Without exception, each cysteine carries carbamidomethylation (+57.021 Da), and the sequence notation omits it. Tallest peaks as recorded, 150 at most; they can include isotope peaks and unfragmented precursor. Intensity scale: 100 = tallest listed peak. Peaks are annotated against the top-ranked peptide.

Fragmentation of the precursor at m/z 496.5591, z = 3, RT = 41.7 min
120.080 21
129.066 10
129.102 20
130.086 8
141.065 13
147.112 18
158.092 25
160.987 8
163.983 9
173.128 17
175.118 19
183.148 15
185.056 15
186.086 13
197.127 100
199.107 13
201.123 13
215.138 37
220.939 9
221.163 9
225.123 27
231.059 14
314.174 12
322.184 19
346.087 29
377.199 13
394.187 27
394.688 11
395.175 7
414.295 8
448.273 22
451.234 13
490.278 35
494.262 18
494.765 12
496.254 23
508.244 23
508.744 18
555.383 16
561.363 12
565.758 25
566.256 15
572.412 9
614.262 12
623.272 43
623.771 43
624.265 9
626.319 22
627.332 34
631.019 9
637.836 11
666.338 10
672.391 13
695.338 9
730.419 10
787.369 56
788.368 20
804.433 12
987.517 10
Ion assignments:
y1 +R: 175.118
y3 +MA: 377.199
y4 +L: 490.278
y5 +H: 627.332
y5^2: 314.174
y6 +C: 787.369
y6^2: 394.187
y8^2 +DI: 508.244
y9^2 +D: 565.758
y10^2 +D: 623.272
y1-NH3: 158.092
y10-H2O^2: 614.262
b2-H2O: 225.123
a2: 215.138
internal-DDD: 346.087
y6^2 13C: 394.688
y8^2 13C: 508.744
y9^2 13C: 566.256
y10^2 13C: 623.771
y6 13C: 788.368
Proposed sequence: ELDDDICHLMAR
Conf.: 99%
Runners-up: none in contention
Mods: only the fixed ones
Calculated monoisotopic mass: 1486.6544 Da
Error: +0.7 ppm
Intensity explained: 47%
Bond coverage: 8 of 11
Source protein: DNA topoisomerase 2 top-2 (top-2, Q23670)
Location: 265-276
Protein's organism: Caenorhabditis elegans
Measured neutral mass: 1486.655 Da

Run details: The origin of the sample is Caenorhabditis elegans. Sample details: material: embryos; treatment: heat stress (26 °C); extract: GFP-Trap immunoprecipitation. The proteins were cleaved with trypsin. MS instrument: Orbitrap Exploris 480 | fragmentation: HCD.